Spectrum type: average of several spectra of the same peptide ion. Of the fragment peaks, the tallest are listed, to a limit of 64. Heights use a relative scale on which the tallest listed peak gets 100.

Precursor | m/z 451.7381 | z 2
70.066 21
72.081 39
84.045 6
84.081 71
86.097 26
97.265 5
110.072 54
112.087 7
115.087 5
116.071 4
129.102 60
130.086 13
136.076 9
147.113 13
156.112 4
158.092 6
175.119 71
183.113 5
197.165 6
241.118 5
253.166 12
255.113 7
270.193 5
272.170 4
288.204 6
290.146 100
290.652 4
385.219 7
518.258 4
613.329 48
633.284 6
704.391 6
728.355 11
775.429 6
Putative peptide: LRDIDDR, high
Formula: C36H63N13O14
Calculated mass: 901.4617 Da
Share of listed intensity explained: 46%
Bonds covered: 4 of 6
Protein match: dTDP-4-amino-4,6-dideoxygalactose transaminase (wecE, P27833)
Organism: Escherichia coli
Residues the ladder does not order: L1-R2, I4-D5
Explained peaks:
175.12,y1
290.15,y2
518.26,y4
633.28,y5
270.19,b2
385.22,b3
613.33,b5
728.36,b6
158.09,y1-NH3
253.17,b2-NH3
86.10,imm(L/I)
112.09,imm(R-NH3)

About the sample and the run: The origin of the sample is Escherichia coli. Frag. method: HCD.